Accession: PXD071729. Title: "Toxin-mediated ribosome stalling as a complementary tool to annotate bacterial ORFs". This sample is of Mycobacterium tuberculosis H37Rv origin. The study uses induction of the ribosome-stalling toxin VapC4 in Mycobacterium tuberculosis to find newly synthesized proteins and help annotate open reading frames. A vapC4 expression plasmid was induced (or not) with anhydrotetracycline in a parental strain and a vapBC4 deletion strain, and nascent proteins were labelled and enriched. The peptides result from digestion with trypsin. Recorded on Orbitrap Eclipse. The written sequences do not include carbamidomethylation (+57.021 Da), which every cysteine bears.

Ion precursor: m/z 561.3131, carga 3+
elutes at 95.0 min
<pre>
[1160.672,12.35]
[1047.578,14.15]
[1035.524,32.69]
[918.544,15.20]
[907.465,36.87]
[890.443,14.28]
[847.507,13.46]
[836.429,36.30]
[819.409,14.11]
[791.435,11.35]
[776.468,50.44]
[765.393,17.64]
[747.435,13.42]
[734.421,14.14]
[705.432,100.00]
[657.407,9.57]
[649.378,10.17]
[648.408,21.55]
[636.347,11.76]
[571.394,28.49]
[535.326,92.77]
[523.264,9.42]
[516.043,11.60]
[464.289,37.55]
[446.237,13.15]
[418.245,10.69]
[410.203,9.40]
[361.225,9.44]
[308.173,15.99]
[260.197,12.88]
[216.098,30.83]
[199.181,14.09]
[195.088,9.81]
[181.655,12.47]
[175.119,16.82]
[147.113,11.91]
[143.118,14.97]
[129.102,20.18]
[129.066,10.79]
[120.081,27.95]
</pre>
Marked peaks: 175.119 [y1+]
Shortlist:
1. AQLAAIVQAQDDGLLR: 0.60
Probable co-eluting peptide: TNIGHLEAAAGIAGFIK, 3+, precursor 561.65. Ions: 147.113 [y1+]; 216.098 [b2+]; 260.197 [y2+]; 464.289 [y4+]; 523.264 [b5+]; 535.326 [y5+]; 636.347 [b6+]; 648.408 [y6+]; 705.432 [y7+]; 765.393 [b7+]; 776.468 [y8+]; 836.429 [b8+]; 847.507 [y9+]; 907.465 [b9+]; 918.544 [y10+]; 1035.524 [b11+]; 1047.578 [y11+]; 1160.672 [y12+]